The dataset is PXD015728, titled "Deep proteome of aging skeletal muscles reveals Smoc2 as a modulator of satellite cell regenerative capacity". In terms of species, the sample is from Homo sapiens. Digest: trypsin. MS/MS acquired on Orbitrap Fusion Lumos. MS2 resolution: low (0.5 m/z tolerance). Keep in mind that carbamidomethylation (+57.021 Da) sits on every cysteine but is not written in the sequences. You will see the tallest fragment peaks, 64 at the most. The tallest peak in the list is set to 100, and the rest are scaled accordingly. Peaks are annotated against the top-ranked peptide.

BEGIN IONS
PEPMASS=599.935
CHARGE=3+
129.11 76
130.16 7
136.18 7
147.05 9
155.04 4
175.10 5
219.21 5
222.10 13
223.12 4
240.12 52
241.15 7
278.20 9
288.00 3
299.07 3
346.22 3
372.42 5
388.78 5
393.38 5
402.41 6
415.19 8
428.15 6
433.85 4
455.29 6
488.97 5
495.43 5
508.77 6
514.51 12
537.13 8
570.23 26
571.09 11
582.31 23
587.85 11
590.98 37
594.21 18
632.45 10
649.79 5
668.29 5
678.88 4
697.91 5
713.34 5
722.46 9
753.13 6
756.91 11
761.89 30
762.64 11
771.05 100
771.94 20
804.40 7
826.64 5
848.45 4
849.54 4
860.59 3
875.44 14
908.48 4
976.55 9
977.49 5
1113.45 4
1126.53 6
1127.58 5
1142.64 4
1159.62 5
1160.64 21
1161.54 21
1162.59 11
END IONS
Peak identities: 129.11 is y1-H2O | 147.05 is y1 | 222.10 is b4++ | 240.12 is b2-H2O | 278.20 is y2 | 514.51 is y13+++ | 594.21 is precursor-H2O+++ | 668.29 is b6-NH3 | 678.88 is y11++ | 722.46 is y12++ | 761.89 is y13-H2O++ | 771.05 is y13++ | 875.44 is y7 | 976.55 is y8 | 1113.45 is y9
Ranking:
#1 EKPSNEHTAEMEHMK [0.99]
Formula: C73H116N22O27S2; Monoisotopic mass: 1796.7822 Da; Intensity explained: 48%